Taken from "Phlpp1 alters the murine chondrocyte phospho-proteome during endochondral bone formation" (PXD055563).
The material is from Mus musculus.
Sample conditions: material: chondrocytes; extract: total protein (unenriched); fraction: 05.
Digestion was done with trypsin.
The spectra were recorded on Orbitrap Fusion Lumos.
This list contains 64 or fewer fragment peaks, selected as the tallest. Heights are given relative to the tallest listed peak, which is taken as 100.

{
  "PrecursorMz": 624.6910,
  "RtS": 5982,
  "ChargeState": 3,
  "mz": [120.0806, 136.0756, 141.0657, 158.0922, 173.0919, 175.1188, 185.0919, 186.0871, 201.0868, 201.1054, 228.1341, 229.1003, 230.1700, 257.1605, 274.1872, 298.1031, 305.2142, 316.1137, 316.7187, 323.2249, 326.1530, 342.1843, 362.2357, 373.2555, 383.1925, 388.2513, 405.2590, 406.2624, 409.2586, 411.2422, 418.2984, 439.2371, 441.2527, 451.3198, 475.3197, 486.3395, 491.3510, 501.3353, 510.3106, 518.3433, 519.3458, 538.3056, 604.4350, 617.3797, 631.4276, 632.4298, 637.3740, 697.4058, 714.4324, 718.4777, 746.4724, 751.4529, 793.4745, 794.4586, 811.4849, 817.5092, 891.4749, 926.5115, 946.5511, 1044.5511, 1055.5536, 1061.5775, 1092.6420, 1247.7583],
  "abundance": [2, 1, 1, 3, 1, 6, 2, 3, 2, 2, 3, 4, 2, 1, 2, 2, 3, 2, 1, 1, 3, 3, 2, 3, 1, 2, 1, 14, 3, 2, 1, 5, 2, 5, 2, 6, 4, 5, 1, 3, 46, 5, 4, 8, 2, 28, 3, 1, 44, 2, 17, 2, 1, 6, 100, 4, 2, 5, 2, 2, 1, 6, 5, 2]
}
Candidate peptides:
#1 [+304.2071]-TLINAEDPPMIVVR (prob. 0.99)
Modified residues: a TMTpro tag on the N-terminus
Elemental formula: C77[13C]7H143N19[15N]2O24S
Monoisotopic mass: 1871.0511 Da
Explained intensity: 88%
Bond coverage: 13 of 13
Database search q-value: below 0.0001
Organism: Mus musculus
Neutral mass: 1871.051 Da
Residues the ladder does not order: none
Explained peaks: 175.1188 y1 | 274.1872 y2 | 373.2555 y3 | 486.3395 y4 | 617.3797 y5 | 714.4324 y6 | 811.4849 y7 | 926.5115 y8 | 1055.5536 y9 | 406.2624 b1 | 519.3458 b2 | 632.4298 b3 | 746.4724 b4 | 817.5092 b5 | 946.5511 b6 | 1061.5775 b7 | 158.0922 y1-NH3 | 257.1605 y2-NH3 | 697.4058 y6-NH3 | 794.4586 y7-NH3 | 501.3353 b2-H2O | 1044.5511 b7-NH3 | 491.3510 a2 | 604.4350 a3 | 718.4777 a4 | 173.0919 int AE-CO | 186.0871 int NA | 201.0868 int AE | 201.1054 int PM-CO | 228.1341 int IN | 229.1003 int PM | 298.1031 int AED-H2O | 316.1137 int AED | 326.1530 int PPM | 342.1843 int PMI | 439.2371 int PPMI | 441.2527 int PMIV | 538.3056 int PPMIV | 637.3740 int PPMIVV | 305.2142 whole tag